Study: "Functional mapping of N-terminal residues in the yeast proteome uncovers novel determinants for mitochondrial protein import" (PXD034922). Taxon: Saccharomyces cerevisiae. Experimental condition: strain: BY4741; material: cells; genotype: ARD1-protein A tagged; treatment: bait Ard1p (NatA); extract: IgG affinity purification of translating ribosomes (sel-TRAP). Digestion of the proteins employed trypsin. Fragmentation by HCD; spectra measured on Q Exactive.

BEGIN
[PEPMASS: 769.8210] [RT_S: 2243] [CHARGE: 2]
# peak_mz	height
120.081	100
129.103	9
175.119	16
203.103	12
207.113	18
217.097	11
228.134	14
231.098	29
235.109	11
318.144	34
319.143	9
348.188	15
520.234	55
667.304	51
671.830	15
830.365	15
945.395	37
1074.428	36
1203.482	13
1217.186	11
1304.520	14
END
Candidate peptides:
#1 FSTEEDYFGDNSK, 99%
Modifications: none
Formula: C67H91N15O27
Monoisotopic mass: 1537.6209 Da
Share of listed intensity explained: 88%
Bonds covered: 8 of 12
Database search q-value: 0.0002
From protein: BEM1-interacting protein 2 (BOI2, P39969)
Taxon: Saccharomyces cerevisiae
Precursor neutral mass: 1537.627 Da
Stretches of unproven order: F1-S2, G9-D10, N11-K13
Ions assigned: 120.081: imm F; 129.103: y1-H2O; 203.103: internal-TE-CO; 207.113: a2; 217.097: b2-H2O; 231.098: internal-TE; 235.109: b2; 318.144: b3-H2O; 348.188: y3; 520.234: y5; 667.304: y6; 830.365: y7; 945.395: y8; 1074.428: y9; 1203.482: y10; 1304.520: y11